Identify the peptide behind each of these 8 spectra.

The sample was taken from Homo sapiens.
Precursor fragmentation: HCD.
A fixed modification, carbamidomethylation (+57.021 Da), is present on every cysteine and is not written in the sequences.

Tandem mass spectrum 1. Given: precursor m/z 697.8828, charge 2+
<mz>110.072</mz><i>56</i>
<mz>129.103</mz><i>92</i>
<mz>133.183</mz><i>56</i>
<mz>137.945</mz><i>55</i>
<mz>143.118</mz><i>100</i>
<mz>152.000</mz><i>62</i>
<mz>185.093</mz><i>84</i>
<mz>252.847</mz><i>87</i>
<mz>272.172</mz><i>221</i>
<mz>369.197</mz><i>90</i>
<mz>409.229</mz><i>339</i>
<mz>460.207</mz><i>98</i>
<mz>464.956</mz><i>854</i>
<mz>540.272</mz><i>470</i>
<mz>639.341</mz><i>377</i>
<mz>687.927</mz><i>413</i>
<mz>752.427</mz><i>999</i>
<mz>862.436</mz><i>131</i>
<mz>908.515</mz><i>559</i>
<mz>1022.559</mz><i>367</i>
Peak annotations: 272.172 (y2), 409.229 (y3), 540.272 (y4), 639.341 (y5), 752.427 (y6), 908.515 (y8), 1022.559 (y9), 143.118 (a2), 110.072 (H immonium)
Top candidate: GLTTNGVLVMHPR [confident]
Molecular formula: C60H103N19O17S
Theoretical neutral mass: 1393.7500 Da
Bond coverage: 7 of 12

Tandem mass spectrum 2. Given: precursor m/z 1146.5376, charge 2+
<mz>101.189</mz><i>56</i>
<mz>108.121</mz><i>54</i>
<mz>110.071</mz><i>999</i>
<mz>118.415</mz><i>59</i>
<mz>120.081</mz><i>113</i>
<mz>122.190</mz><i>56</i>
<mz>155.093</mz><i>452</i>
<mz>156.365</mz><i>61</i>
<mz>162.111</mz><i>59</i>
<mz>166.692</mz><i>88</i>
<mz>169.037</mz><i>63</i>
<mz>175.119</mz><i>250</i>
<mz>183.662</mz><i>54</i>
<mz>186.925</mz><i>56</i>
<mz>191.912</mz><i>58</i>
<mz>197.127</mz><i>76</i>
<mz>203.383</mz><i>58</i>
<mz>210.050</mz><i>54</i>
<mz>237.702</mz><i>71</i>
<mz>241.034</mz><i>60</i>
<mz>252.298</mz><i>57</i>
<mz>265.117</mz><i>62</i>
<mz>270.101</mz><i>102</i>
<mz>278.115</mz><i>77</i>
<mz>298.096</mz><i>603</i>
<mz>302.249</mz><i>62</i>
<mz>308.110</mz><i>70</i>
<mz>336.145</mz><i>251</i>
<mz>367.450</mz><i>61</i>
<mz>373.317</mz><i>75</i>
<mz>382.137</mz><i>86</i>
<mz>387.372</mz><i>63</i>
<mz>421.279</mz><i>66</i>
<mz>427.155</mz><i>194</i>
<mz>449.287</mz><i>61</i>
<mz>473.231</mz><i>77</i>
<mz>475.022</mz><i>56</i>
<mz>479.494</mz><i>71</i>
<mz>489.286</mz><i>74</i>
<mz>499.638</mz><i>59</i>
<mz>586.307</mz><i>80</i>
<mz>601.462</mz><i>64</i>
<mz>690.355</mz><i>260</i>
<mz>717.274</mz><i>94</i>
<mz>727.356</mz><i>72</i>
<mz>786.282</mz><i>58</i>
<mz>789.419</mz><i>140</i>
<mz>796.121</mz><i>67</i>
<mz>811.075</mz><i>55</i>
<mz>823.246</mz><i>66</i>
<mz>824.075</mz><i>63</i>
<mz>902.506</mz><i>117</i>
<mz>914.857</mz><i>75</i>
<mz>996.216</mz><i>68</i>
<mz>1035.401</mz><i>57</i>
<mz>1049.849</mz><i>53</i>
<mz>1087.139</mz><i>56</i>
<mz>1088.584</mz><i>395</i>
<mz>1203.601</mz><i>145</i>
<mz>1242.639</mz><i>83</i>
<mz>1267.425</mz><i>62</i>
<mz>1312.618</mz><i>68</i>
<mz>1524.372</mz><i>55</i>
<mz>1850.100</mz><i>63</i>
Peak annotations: 175.119 (y1), 690.355 (y6), 789.419 (y7), 902.506 (y8), 1088.584 (y9), 1203.601 (y10), 298.096 (b2), 717.274 (b6), 427.155 (b3-H2O), 270.101 (a2), 110.071 (H immonium), 120.081 (F immonium)
Top candidate: HCFTGNCVIDWLVSNQSVR [confident]
Molecular formula: C98H150N30O30S2
Theoretical neutral mass: 2291.0576 Da
Bond coverage: 8 of 18

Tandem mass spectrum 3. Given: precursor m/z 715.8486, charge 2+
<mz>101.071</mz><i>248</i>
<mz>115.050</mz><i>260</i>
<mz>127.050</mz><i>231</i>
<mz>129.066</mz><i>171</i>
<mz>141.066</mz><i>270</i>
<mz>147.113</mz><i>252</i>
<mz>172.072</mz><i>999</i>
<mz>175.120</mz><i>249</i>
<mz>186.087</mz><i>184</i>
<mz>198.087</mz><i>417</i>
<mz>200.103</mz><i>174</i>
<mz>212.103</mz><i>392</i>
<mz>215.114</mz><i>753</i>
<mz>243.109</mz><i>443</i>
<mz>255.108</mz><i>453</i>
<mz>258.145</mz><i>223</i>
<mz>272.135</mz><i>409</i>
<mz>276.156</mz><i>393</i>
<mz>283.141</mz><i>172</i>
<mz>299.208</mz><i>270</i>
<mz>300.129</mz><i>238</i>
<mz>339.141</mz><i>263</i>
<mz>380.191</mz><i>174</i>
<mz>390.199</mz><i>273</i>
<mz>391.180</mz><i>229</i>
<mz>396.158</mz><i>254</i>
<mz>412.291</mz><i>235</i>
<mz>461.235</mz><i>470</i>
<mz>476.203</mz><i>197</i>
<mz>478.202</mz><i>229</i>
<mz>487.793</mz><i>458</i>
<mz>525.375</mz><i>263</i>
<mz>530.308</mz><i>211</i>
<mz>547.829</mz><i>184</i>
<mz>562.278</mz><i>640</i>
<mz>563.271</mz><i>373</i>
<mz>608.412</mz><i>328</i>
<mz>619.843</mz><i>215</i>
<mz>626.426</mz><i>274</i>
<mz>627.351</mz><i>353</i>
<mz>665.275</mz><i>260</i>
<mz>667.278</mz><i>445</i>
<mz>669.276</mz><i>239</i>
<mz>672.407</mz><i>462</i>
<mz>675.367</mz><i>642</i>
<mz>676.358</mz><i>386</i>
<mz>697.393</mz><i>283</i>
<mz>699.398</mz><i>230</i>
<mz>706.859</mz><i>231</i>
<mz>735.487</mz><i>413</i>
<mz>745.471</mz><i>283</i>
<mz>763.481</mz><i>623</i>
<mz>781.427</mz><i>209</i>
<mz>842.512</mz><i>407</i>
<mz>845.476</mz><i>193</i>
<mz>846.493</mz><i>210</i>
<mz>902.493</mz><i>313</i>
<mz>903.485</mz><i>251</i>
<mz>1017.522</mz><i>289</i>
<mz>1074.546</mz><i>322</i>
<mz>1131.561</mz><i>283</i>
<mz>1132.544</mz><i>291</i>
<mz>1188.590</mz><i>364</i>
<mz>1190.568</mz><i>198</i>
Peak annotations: 147.113 (y1), 276.156 (y2), 390.199 (y3), 461.235 (y4), 562.278 (y5), 675.367 (y6), 845.476 (y8), 902.493 (y9), 1017.522 (y10), 1074.546 (y11), 1131.561 (y12), 1188.590 (y13), 115.050 (b2), 172.072 (b3), 243.109 (b4), 300.129 (b5), 258.145 (y2-H2O), 339.141 (b6-H2O), 396.158 (b7-H2O), 215.114 (a4), 272.135 (a5), 186.087 (int GGA)
Top candidate: GGGAGGGDGGILTANEK [confident]
Molecular formula: C57H95N19O24
Theoretical neutral mass: 1429.6797 Da
Bond coverage: 14 of 16

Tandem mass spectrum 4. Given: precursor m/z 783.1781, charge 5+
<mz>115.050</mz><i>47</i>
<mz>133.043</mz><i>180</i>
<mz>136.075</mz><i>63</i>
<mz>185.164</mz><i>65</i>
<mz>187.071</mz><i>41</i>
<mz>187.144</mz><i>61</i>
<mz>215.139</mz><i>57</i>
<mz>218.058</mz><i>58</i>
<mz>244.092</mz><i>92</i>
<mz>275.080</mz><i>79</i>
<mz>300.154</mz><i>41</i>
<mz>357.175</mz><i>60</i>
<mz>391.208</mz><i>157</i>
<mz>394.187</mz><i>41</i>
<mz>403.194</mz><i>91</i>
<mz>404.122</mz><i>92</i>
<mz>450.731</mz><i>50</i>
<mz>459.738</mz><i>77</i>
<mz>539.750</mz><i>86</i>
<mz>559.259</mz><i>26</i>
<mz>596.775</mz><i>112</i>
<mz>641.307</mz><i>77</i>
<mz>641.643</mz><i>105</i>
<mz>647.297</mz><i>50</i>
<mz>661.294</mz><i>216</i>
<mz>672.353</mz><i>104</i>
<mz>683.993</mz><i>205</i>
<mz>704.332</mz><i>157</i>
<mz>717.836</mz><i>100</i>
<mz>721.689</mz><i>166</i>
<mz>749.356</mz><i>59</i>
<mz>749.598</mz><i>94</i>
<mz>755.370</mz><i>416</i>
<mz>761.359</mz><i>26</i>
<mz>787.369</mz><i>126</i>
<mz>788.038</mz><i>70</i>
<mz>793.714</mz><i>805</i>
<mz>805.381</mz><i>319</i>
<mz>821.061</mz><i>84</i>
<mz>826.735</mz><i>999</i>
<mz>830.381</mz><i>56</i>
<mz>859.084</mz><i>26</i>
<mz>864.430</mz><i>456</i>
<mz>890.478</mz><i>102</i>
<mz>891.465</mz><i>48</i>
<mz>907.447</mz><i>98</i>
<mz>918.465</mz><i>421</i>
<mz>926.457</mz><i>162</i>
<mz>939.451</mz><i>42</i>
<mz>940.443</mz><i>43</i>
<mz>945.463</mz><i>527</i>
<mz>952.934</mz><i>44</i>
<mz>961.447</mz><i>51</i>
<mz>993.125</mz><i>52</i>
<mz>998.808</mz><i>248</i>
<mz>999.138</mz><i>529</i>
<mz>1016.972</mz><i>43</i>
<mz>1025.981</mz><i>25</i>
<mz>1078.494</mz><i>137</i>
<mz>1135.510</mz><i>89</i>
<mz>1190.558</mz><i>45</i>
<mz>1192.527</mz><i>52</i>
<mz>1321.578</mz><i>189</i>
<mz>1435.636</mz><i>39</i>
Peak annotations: 672.353 (y11++), 559.259 (y14+++), 961.447 (y16++), 641.307 (y16+++), 683.993 (y17+++), 721.689 (y18+++), 755.370 (y19+++), 793.714 (y20+++), 826.735 (y21+++), 864.430 (y22+++), 907.447 (y23+++), 926.457 (y24+++), 945.463 (y25+++), 998.808 (y26+++), 391.208 (b3), 704.332 (b6), 805.381 (b7), 403.194 (b7++), 918.465 (b8), 459.738 (b8++), 1078.494 (b9), 539.750 (b9++), 1135.510 (b10), 1192.527 (b11), 596.775 (b11++), 1321.578 (b12), 661.294 (b12++), 717.836 (b13++), 952.934 (y16-NH3++), 1016.972 (y17-NH3++), 787.369 (b7-H2O), 394.187 (b7-H2O++), 450.731 (b8-H2O++), 1190.558 (b21-NH3++), 115.050 (int GG), 187.071 (int GE), 187.144 (int TL-CO), 215.139 (int TL), 218.058 (int CG), 244.092 (int GGE), 275.080 (int CGG), 300.154 (int GEL), 357.175 (int GGEL), 404.122 (int CGGE), 133.043 (C(cam) immonium), 136.075 (Y immonium), 641.643 (y16+++ 13C), 999.138 (y26+++ 13C)
Top candidate: AYRPSETLCGGELVDTLQFVCGDRGFYFSRPASR [probable]
Molecular formula: C171H259N49O53S2
Theoretical neutral mass: 3910.8519 Da
Bond coverage: 16 of 33

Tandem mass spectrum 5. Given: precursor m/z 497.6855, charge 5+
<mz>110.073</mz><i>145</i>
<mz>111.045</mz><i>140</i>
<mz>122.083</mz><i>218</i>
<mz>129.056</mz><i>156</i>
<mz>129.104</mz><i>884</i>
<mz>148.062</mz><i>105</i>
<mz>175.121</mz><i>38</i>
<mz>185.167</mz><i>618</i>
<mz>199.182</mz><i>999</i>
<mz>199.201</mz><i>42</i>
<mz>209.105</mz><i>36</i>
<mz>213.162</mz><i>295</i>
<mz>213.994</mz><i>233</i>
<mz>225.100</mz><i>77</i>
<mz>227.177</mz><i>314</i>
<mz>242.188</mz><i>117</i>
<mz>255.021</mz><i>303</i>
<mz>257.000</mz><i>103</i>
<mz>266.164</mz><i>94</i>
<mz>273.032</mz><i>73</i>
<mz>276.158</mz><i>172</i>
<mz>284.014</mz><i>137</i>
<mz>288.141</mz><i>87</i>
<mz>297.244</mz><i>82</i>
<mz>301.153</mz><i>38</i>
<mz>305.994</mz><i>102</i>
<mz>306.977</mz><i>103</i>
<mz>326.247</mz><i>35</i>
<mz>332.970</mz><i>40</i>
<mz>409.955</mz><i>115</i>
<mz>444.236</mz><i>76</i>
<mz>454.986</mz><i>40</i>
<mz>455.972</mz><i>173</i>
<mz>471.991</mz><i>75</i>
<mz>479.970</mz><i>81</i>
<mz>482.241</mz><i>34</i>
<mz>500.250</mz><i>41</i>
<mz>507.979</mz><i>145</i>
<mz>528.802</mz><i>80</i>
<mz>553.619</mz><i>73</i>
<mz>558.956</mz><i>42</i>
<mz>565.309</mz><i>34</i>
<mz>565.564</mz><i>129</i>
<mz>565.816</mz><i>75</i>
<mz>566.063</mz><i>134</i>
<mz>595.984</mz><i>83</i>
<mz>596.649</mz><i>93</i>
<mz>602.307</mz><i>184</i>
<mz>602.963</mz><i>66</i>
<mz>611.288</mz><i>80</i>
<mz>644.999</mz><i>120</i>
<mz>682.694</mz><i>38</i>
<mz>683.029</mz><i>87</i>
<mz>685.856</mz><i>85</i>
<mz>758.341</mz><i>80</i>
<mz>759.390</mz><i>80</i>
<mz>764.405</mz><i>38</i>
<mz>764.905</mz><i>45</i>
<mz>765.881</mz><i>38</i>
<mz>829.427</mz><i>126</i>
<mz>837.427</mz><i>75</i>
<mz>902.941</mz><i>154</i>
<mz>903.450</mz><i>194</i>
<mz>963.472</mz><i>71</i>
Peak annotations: 148.062 (y1), 276.158 (y2), 500.250 (y4), 758.341 (y6), 759.390 (y13++), 837.427 (y15++), 902.941 (y16++), 602.307 (y16+++), 644.999 (y17+++), 682.694 (y18+++), 227.177 (b2), 482.241 (y4-H2O), 611.288 (y5-H2O), 199.182 (a2), 288.141 (int MGV), 326.247 (int ILV), 110.073 (H immonium), 683.029 (y18+++ 13C), 903.450 (y16++ 13C)
Top candidate: LILVIKMGVAAHKKSHEESHKE [probable]
Molecular formula: C110H186N32O31S
Theoretical neutral mass: 2483.3682 Da
Bond coverage: 10 of 21

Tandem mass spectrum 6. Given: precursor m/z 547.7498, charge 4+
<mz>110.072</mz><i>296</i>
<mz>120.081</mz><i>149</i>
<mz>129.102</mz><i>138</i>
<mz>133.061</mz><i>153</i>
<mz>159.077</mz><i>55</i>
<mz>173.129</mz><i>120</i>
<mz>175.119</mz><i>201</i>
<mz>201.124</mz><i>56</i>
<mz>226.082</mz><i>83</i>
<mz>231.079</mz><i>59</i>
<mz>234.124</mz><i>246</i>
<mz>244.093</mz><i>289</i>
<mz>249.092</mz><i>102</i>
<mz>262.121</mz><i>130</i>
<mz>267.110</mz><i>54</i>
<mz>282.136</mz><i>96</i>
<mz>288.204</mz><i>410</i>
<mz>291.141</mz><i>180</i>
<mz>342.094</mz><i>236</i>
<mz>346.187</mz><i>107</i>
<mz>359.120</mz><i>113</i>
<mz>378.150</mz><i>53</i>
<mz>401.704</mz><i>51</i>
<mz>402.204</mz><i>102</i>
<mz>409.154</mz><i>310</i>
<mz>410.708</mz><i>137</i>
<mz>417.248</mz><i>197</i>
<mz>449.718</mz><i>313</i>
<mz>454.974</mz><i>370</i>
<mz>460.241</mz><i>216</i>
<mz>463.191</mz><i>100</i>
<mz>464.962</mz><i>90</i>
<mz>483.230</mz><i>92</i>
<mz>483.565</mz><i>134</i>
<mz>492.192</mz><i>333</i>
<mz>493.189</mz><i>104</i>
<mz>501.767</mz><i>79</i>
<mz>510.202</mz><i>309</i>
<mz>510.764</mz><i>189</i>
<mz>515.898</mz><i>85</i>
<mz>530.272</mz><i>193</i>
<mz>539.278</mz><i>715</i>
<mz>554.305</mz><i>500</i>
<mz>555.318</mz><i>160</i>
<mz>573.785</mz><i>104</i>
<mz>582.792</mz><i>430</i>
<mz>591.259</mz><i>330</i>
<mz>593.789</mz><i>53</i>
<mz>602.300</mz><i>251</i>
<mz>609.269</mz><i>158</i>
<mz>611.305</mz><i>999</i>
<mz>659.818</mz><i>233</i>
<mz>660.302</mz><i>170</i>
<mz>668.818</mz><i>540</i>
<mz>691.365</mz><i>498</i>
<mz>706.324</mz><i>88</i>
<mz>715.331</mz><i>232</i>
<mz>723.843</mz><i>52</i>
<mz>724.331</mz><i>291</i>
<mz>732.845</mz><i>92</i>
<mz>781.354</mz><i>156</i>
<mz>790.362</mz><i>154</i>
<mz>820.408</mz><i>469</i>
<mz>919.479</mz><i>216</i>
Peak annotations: 175.119 (y1), 288.204 (y2), 417.248 (y3), 554.305 (y4), 691.365 (y5), 346.187 (y5++), 820.408 (y6), 410.708 (y6++), 919.479 (y7), 460.241 (y7++), 510.764 (y8++), 539.278 (y9++), 582.792 (y10++), 611.305 (y11++), 668.818 (y12++), 732.845 (y13++), 790.362 (y14++), 262.121 (b2), 409.154 (b3), 510.202 (b4), 609.269 (b5), 401.704 (y6-H2O++), 501.767 (y8-H2O++), 530.272 (y9-H2O++), 573.785 (y10-H2O++), 602.300 (y11-H2O++), 659.818 (y12-H2O++), 660.302 (y12-NH3++), 723.843 (y13-H2O++), 724.331 (y13-NH3++), 781.354 (y14-H2O++), 492.192 (b4-H2O), 234.124 (a2), 159.077 (int GT), 173.129 (int TV-CO), 201.124 (int TV), 231.079 (int M[+15.9949]T-H2O), 244.093 (int DQ), 249.092 (int M[+15.9949]T), 267.110 (int EH), 359.120 (int DQD), 110.072 (H immonium), 120.081 (F immonium)
Top candidate: NFM[+15.9949]TVDQDGSGTVEHHELR [confident]
Molecular formula: C90H138N28O34S
Theoretical neutral mass: 2186.9651 Da
Bond coverage: 17 of 18

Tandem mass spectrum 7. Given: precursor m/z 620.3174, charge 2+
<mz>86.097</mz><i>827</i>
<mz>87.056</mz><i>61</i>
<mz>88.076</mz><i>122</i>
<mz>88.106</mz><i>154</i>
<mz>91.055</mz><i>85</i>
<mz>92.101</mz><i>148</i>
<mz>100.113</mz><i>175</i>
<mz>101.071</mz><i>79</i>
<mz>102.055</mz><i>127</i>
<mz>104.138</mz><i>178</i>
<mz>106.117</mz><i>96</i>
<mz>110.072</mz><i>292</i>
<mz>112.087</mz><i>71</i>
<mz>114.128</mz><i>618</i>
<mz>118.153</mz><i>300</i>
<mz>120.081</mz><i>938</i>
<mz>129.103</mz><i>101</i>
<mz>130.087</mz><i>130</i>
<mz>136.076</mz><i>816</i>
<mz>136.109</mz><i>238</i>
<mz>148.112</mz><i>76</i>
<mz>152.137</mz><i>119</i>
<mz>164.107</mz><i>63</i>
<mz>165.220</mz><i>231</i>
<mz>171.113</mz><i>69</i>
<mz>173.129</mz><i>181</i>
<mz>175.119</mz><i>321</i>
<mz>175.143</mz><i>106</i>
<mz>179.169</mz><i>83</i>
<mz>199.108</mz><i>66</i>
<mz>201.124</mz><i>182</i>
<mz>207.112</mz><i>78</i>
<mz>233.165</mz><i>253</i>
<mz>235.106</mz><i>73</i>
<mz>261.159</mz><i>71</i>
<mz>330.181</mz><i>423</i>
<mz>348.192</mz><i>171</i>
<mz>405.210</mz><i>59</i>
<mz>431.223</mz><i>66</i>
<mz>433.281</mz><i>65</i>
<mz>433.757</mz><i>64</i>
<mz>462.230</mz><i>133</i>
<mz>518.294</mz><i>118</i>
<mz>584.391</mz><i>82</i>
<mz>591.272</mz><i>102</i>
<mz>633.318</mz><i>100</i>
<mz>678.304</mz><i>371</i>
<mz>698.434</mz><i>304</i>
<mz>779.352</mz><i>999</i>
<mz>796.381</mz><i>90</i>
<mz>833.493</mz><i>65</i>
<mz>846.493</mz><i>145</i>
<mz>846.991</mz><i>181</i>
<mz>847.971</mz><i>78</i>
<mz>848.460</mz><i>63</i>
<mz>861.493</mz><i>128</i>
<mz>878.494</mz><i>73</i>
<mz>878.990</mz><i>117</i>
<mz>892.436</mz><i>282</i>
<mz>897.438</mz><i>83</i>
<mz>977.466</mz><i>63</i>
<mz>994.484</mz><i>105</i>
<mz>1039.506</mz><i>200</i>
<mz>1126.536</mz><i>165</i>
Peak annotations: 175.119 (y1), 462.230 (y4), 591.272 (y5), 678.304 (y6), 779.352 (y7), 892.436 (y8), 1039.506 (y9), 1126.536 (y10), 201.124 (b2), 348.192 (b3), 330.181 (b3-H2O), 173.129 (a2), 207.112 (int SF-CO), 233.165 (int FI-CO), 235.106 (int SF), 261.159 (int FI), 86.097 (L/I immonium), 102.055 (E immonium), 112.087 (R-NH3 immonium), 120.081 (F immonium)
Top candidate: ISFITSEASER [confident]
Molecular formula: C53H86N14O20
Theoretical neutral mass: 1238.6143 Da
Bond coverage: 8 of 10

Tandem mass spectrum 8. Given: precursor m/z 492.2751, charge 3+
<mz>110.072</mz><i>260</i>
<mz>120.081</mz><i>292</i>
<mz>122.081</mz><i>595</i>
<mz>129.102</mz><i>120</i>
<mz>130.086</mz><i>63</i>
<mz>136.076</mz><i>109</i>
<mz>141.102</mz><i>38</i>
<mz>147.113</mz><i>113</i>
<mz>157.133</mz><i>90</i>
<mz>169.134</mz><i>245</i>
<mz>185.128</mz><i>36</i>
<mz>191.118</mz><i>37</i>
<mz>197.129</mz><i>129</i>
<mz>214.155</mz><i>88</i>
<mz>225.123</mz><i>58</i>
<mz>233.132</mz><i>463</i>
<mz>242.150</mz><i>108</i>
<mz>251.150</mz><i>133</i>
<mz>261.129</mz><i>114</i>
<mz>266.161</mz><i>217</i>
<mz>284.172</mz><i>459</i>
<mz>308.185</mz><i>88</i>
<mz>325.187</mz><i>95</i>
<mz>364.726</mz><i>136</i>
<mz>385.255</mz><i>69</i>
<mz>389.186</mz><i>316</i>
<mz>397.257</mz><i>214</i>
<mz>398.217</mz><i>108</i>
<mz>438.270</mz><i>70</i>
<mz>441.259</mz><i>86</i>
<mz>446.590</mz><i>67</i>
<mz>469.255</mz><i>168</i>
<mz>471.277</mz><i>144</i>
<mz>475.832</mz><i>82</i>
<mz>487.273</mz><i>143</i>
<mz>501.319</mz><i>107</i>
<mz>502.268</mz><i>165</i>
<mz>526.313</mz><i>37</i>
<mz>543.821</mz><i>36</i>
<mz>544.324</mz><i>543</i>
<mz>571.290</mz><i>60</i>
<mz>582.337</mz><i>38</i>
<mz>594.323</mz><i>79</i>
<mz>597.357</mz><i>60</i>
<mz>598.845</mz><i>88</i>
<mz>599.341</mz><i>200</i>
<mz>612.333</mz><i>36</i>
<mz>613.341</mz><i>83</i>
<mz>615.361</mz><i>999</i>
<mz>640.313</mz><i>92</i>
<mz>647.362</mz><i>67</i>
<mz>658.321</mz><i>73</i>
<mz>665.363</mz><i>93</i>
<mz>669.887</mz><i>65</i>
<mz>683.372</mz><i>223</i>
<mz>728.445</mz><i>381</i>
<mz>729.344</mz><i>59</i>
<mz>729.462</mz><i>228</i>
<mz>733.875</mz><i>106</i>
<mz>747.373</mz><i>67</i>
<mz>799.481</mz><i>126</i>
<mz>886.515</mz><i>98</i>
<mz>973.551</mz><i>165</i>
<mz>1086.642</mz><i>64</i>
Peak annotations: 147.113 (y1), 284.172 (y2), 397.257 (y3), 544.324 (y4), 615.361 (y5), 308.185 (y5++), 728.445 (y6), 364.726 (y6++), 799.481 (y7), 886.515 (y8), 973.551 (y9), 487.273 (y9++), 1086.642 (y10), 543.821 (y10++), 261.129 (b2), 389.186 (b3), 502.268 (b4), 747.373 (b7), 129.102 (y1-H2O), 130.086 (y1-NH3), 266.161 (y2-H2O), 526.313 (y4-H2O), 598.845 (y11-H2O++), 599.341 (y11-NH3++), 197.129 (b2-CH4SO), 325.187 (b3-CH4SO), 438.270 (b4-CH4SO), 571.290 (b5-H2O), 612.333 (b6-CH4SO), 658.321 (b6-H2O), 683.372 (b7-CH4SO), 233.132 (a2), 157.133 (int AL-CO), 185.128 (int AL), 214.155 (int LQ-CO), 242.150 (int LQ), 251.150 (int LH), 398.217 (int FLH), 469.255 (int AFLH), 110.072 (H immonium), 120.081 (F immonium)
Top candidate: M[+15.9949]LQLSSALAFLHK [confident]
Molecular formula: C67H111N17O18S
Theoretical neutral mass: 1473.8014 Da
Bond coverage: 11 of 12